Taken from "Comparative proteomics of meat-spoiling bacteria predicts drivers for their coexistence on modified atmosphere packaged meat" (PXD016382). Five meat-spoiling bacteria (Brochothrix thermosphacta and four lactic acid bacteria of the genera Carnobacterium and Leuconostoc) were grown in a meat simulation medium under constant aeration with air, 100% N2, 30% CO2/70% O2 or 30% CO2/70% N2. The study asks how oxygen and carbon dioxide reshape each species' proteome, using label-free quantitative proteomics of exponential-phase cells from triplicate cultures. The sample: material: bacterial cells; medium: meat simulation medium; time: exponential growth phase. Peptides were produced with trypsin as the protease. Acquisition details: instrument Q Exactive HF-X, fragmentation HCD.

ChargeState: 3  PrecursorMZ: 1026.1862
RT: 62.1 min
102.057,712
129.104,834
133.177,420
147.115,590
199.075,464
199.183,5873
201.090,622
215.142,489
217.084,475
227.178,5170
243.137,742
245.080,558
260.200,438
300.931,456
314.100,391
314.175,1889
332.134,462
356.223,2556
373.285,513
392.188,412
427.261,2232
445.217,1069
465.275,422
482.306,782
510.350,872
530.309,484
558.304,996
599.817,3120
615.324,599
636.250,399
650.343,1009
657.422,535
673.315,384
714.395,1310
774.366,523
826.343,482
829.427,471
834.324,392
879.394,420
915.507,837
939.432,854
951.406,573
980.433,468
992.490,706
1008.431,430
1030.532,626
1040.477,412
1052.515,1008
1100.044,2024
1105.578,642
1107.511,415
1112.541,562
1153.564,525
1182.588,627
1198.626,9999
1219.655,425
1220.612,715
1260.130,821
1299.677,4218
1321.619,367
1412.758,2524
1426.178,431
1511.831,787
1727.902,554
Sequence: ILEAMGVDYIDESEVLTPADEEFHLLK
Confidence: very high, 99%
Modified residues: none | Calculated mass: 3075.4998 Da | Precursor mass error: +12.0 ppm | Matched intensity: 80% | Bond coverage: 22 of 26 | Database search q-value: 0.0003 | Observed mass: 3075.537 Da | Residues whose order the peaks leave open: S13-E14, P18-A19
Marked peaks:
- 102.057: Imm-E
- 129.104: y1-H2O
- 147.115: y1
- 199.075: int ES-H2O
- 199.183: a2
- 201.090: int EA
- 215.142: int LT
- 217.084: int ES
- 227.178: b2
- 243.137: int LE
- 245.080: int DE
- 260.200: y2
- 314.175: int LEA
- 332.134: int EAM
- 356.223: b3
- 373.285: y3
- 392.188: int DYI
- 427.261: b4
- 445.217: int LEAM
- 510.350: y4
- 530.309: a5
- 558.304: b5
- 599.817: y10++
- 615.324: b6
- 650.343: y11++
- 657.422: y5
- 714.395: b7
- 829.427: b8
- 915.507: y7
- 992.490: b9
- 1030.532: y8
- 1105.578: b10
- 1198.626: y10
- 1220.612: b11
- 1260.130: y22++
- 1299.677: y11
- 1412.758: y12
- 1511.831: y13
- 1727.902: y15